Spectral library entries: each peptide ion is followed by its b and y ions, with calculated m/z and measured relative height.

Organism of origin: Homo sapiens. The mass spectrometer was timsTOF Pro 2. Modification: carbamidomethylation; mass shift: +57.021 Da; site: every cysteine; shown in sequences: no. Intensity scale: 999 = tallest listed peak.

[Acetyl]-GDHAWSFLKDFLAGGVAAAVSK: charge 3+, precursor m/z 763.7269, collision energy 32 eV
234.14/364 [y2] 333.21/280 [y3] 352.13/691 [b3] 404.25/215 [y4] 423.16/999 [b4] 475.29/458 [y5] 546.32/196 [y6] 600.28/719 [b10++]
609.24/196 [b5] 645.39/243 [y7] 667.38/495 [y14++] 673.81/215 [b11++] 696.27/112 [b6] 702.41/205 [y8] 723.92/280 [y15++] 730.35/215 [b12++]
759.44/541 [y9] 765.87/233 [b13++] 822.89/411 [b15++] 830.47/691 [y10] 840.97/93 [y17++] 843.34/121 [b7] 907.95/318 [b17++] 934.01/514 [y18++]
943.56/243 [y11] 956.43/541 [b8] 969.53/607 [y19++] 978.98/93 [b19++] 1028.52/579 [b20++] 1072.03/607 [b21++] 1084.52/205 [b9] 1090.63/448 [y12]
1199.55/364 [b10] 1205.65/290 [y13] 1346.62/336 [b11] 1530.74/112 [b13]

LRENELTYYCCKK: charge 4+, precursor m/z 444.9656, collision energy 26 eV
270.19/839 [b2] 275.21/320 [y2] 379.67/839 [y5++] 399.24/746 [b3] 428.73/839 [b7++] 435.24/426 [y3] 461.20/826 [y6++] 511.73/999 [y7++]
513.28/146 [b4] 595.27/519 [y4] 642.32/666 [b5] 758.33/466 [y5] 921.40/186 [y6]

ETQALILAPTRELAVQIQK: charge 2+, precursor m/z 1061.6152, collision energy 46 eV
275.17/174 [y2] 430.19/571 [b4] 516.31/999 [y4] 543.28/396 [b5] 686.42/174 [y6] 840.48/412 [b8] 1084.65/587 [y9] 1282.75/936 [y11]
1353.78/698 [y12]

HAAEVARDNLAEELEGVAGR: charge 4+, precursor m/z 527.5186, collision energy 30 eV
209.10/161 [b2] 303.18/314 [y3] 402.25/161 [y4] 409.18/349 [b4] 459.27/999 [y5] 482.73/566 [b9++] 508.25/196 [b5] 539.28/147 [b10++]
574.79/238 [b11++] 588.31/594 [y6] 629.33/447 [y12++] 639.32/300 [b12++] 701.39/321 [y7] 703.84/168 [b13++] 760.38/552 [b14++] 830.44/147 [y8]
850.42/168 [b8] 853.41/77 [b16++] 1148.58/77 [b11] 1406.67/70 [b13]

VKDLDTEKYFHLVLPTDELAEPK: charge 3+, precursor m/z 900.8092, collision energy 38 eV
228.17/999 [b2] 244.17/440 [y2] 500.25/186 [y9++] 571.31/203 [b5] 672.36/711 [b6] 686.37/390 [y6] 688.85/999 [b11++] 731.40/626 [y13++]
745.39/626 [b12++] 794.92/525 [b13++] 851.46/863 [b14++] 886.47/626 [y15++] 902.45/169 [y8] 929.49/728 [b8] 999.50/559 [y9] 1008.03/406 [b17++]
1015.04/779 [y17++] 1065.56/186 [y18++] 1072.55/169 [b18++] 1112.58/237 [y10] 1211.65/423 [y11] 1229.13/423 [b21++] 1237.13/847 [y21++]

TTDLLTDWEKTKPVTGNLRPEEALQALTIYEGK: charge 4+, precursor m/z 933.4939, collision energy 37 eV
318.13/346 [b3] 412.23/786 [y7++] 544.30/306 [b5] 609.32/639 [y5] 823.46/666 [y7] 1075.49/666 [b9] 1101.59/999 [y20++] 1150.12/626 [y21++]
1298.67/559 [b23++] 1355.21/639 [b24++] 1511.30/639 [b27++]